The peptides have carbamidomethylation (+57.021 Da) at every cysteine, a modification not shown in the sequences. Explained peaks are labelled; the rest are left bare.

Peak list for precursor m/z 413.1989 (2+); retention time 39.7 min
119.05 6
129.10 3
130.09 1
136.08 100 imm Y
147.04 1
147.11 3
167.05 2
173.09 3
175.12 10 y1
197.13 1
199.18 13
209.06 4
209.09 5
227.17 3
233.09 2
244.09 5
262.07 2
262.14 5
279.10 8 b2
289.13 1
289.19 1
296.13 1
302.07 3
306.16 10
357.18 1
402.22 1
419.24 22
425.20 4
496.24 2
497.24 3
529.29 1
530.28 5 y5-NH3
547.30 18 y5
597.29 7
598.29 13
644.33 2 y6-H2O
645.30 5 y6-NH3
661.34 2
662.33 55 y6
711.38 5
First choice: YDPGFAR
Estimated confidence: 0.80
Observed mass: 824.383 Da

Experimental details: Label-free proteomics of water kefir lactic acid bacteria (Lactobacillus nagelii and Lactobacillus hordei) grown alone or in co-culture with Saccharomyces cerevisiae, to predict metabolic exchange between bacteria and yeast. Cultures were grown in water kefir medium for 10 h in triplicate; this dataset holds a single-culture L. hordei run. Sample conditions: organism: Liquorilactobacillus hordei; strain: TMW 1.1822; material: whole culture cells; treatment: none (single culture); time: 10 hour; medium: water kefir medium. For digestion, trypsin was used. MS/MS on Q Exactive HF, fragmentation by HCD.